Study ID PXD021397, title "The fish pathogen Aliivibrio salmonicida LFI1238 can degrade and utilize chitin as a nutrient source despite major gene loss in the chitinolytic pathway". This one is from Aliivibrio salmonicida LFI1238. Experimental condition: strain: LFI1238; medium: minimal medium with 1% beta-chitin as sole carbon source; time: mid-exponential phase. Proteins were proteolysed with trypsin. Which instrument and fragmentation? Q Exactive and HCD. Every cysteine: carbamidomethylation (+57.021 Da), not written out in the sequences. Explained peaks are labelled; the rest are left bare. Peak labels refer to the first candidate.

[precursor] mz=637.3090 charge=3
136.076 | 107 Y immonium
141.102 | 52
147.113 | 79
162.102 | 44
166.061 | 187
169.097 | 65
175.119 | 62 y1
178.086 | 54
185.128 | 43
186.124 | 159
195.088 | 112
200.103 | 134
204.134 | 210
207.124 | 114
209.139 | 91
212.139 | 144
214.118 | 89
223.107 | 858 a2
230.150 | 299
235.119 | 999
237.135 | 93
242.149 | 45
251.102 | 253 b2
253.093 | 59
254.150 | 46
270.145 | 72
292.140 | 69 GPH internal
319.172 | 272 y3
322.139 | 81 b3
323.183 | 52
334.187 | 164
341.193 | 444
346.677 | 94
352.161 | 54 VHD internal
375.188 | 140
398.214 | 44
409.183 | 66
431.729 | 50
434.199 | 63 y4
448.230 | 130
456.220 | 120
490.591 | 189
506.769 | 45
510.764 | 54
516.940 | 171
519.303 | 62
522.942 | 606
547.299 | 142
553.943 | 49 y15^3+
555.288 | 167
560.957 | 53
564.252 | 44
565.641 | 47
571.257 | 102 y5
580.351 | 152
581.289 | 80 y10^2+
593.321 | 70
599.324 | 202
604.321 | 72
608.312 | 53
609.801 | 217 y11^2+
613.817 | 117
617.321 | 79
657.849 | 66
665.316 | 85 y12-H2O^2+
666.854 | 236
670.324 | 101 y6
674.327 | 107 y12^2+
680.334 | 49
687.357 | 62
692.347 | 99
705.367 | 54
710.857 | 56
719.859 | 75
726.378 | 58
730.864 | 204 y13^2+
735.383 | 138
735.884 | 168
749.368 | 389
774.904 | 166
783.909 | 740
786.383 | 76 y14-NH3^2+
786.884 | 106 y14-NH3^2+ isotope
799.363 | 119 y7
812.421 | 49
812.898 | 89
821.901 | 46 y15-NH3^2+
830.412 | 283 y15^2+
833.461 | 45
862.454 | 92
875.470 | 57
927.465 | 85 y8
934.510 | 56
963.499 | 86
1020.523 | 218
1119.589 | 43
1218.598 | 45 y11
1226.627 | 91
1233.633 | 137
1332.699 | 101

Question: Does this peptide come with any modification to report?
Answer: No, none.

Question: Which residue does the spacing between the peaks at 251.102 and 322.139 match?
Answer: With a residue mass of 71.037, alanine (A) matches the gap of 71.037.

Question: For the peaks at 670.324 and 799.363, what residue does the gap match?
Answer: Observed 129.039, residue mass 129.043, matched to glutamate (E).

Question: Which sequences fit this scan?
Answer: {"SYAQLEGPHKEVHDSGR": 0.99}